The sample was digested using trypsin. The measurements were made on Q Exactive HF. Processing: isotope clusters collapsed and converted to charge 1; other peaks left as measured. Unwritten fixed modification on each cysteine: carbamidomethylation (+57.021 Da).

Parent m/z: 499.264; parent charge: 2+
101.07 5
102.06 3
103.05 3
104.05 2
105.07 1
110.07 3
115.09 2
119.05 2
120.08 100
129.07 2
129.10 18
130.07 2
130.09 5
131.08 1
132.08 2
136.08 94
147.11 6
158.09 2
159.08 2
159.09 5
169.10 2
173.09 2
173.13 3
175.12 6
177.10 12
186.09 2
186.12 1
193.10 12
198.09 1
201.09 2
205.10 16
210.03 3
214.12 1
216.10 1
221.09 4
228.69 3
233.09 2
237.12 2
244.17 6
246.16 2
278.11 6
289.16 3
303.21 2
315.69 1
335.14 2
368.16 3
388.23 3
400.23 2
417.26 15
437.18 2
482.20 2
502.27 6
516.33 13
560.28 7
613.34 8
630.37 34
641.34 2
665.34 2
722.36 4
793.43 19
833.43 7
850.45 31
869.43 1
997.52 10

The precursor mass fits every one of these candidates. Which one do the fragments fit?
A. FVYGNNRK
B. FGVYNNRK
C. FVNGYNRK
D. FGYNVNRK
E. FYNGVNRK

It's D: FGYNVNRK. Matched b and y ions per candidate: 4 for A, 6 for B, 4 for C, 11 for D and 6 for E.

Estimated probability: 0.99
Annotated peaks:
| m/z | ion |
|---|---|
| 120.08 | imm(F) |
| 129.10 | y1-18 |
| 130.09 | y1-17 |
| 136.08 | imm(Y) |
| 147.11 | y1 |
| 177.10 | a2 |
| 186.12 | int NV-28 |
| 193.10 | int GY-28 |
| 205.10 | b2 |
| 214.12 | int NV |
| 221.09 | int GY |
| 278.11 | int YN |
| 303.21 | y2 |
| 315.69 | y5^2 |
| 335.14 | int GYN |
| 368.16 | b3 |
| 400.23 | y3-17 |
| 417.26 | y3 |
| 482.20 | b4 |
| 516.33 | y4 |
| 613.34 | y5-17 |
| 630.37 | y5 |
| 793.43 | y6 |
| 833.43 | y7-17 |
| 850.45 | y7 |
| 997.52 | parent |